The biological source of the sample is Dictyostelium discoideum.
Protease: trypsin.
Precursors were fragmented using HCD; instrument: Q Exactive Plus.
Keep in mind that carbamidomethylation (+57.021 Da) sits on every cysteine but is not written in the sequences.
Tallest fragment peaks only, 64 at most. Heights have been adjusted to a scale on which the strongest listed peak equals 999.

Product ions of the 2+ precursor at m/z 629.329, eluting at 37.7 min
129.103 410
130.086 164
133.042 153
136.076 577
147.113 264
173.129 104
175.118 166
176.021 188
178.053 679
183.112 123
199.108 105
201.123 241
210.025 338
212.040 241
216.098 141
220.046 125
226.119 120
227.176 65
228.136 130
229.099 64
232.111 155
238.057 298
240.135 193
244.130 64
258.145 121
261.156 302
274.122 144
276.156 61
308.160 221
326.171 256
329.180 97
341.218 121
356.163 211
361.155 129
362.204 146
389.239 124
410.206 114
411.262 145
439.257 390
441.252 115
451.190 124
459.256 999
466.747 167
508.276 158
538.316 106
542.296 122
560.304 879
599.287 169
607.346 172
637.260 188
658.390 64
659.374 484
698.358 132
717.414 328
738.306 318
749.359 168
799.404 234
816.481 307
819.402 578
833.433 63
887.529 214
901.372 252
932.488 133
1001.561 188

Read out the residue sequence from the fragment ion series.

The precursor at m/z 629.329, charge 2+, has a neutral mass of 1256.643 Da.

From a start of water plus a proton (19.018), the y ions read from the C-terminal end:
y1 147.113: +128.095 = K
y2 261.156: +114.043 = N
y3 362.204: +101.048 = T
y4 459.256: +97.052 = P
y5 560.304: +101.048 = T
y6 659.374: +99.070 = V
y7 819.402: +160.028 = C(+57.02)
y8 932.488: +113.086 = L/I
MH+ exceeds the last y ion by 325.16, corresponding to an unread stretch

b fragments, read from the N-terminus, starting with one proton (1.007):
b? 326.171: +325.164 = an unread stretch
b? 439.257: +113.086 = L/I
b? 599.287: +160.030 = C(+57.02)
b? 698.358: +99.071 = V
b? 799.404: +101.046 = T

So far the sequence reads [325.164]LCVTPTNK, with masses in place of the unread parts. Each L may be isoleucine.

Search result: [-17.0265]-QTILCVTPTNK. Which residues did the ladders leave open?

Gap 325.164 -> [-17.0265]-QTI (325.164)
The whole peptide comes to 1256.643 Da, against 1256.643 measured.

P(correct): 99%
What each peak is: y1 at 147.113, y2 at 261.156, y3 at 362.204, y4 at 459.256, y5 at 560.304, y6 at 659.374, y7 at 819.402, y7(2+) at 410.206, y8 at 932.488, y8(2+) at 466.747, b3 at 326.171, b4 at 439.257, b5 at 599.287, b6 at 698.358, b7 at 799.404, y1-18 at 129.103, y1-17 at 130.086, y2-17 at 244.130, y5-18 at 542.296, b3-18 at 308.160, a4 at 411.262, VT-28 internal at 173.129, VT-18 internal at 183.112, TP internal at 199.108, VT internal at 201.123, TN internal at 216.098, IL internal at 227.176, LC internal at 274.122, CVT internal at 361.155, imm. C(cam) at 133.042